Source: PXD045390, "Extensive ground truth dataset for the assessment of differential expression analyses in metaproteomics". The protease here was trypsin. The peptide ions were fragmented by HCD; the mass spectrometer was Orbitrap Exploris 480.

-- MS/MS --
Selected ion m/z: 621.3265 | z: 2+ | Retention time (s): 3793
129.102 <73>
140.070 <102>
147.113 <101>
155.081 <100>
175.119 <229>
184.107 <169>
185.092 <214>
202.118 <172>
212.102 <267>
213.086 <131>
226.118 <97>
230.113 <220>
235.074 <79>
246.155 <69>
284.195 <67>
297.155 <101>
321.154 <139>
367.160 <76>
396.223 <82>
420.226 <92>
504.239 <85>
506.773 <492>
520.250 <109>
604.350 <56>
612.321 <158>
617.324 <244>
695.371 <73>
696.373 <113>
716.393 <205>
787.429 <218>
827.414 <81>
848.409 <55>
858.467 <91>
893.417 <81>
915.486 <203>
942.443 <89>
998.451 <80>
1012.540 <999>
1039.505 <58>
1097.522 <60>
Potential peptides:
1. QTPGAAVLEEAR [0.99]
PTMs: none | Precursor mass error: -2.2 ppm | Cleavages seen: 9 of 11 | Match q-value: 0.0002
Fragment matches:
y10+: 1012.540
y10++: 506.773
b2-H2O+: 212.102
y5+: 617.324
y1+: 175.119
b2+: 230.113
y7+: 787.429
y6+: 716.393
y9+: 915.486
a2+: 202.118
p-H2O++: 612.321
b2-NH3+: 213.086
int(PGAA): 297.155
int(PG): 155.081
int(PGA): 226.118
y8+: 858.467
y4+: 504.239
int(PGAAV): 396.223
b4-NH3+: 367.160
y2+: 246.155
int(AVL): 284.195